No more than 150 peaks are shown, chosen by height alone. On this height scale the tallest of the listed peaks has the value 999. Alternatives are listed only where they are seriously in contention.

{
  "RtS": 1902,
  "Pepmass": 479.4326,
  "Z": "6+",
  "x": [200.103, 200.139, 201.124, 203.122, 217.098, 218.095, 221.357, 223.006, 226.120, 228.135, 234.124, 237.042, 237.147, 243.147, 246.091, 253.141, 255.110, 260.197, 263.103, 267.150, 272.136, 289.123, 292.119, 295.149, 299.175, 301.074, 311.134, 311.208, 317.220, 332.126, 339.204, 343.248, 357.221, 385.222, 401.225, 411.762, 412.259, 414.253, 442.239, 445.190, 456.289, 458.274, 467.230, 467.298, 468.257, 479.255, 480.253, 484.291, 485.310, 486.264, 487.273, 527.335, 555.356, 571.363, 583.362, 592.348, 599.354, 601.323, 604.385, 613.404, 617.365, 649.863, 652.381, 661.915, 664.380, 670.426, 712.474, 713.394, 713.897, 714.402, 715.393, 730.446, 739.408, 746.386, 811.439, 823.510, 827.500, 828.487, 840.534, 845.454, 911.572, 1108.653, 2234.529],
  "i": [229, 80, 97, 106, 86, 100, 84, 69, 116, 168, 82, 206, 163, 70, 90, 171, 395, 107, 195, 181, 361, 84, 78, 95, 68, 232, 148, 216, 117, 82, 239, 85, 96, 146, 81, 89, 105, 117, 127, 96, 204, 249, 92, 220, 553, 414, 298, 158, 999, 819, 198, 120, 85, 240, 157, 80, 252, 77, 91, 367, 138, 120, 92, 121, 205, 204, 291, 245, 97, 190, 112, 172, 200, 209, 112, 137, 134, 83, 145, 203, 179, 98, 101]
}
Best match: DRLTINMVDRVLFDSGQAQVKPAGLK (99%)
Formula: C125H211N37O38S
Theoretical neutral mass: 2870.5436 Da
Share of listed intensity explained: 52%
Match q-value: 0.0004
Organism: Nitrospira moscoviensis
Observed mass: 2870.552 Da
Order taken from the database: D1-R2, M7-F13, S15-Q17, P22-A23, L25-K26
Labelled peaks:
- 200.103: int. QA
- 200.139: int. IN-28
- 218.095: int. NM-28
- 226.120: int. PAG
- 228.135: int. IN
- 246.091: int. NM
- 255.110: b2-17
- 260.197: y2
- 263.103: int. FD
- 272.136: b2
- 299.175: int. AQV
- 317.220: y3
- 339.204: int. PAGL
- 357.221: a3
- 385.222: b3
- 412.259: y8-17^2+
- 456.289: y9^2+
- 458.274: a4
- 468.257: b4-18
- 484.291: int. DRVL
- 485.310: y5
- 486.264: b4
- 592.348: y12^2+
- 599.354: b5
- 613.404: y6
- 649.863: y13^2+
- 712.474: y7
- 713.394: b6
- 714.402: b6 isotope
- 823.510: y8-17
- 840.534: y8
- 911.572: y9

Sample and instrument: Origin (species): Nitrospira moscoviensis. The sample: strain: M-1; genome: NZ_CP011801.1; material: cells; medium: NOB mineral salts medium with nitrite; setting: membrane bioreactor, steady state; extract: membrane protein fraction (DDM solubilised). The digestion used trypsin. The measurements were made on Q Exactive.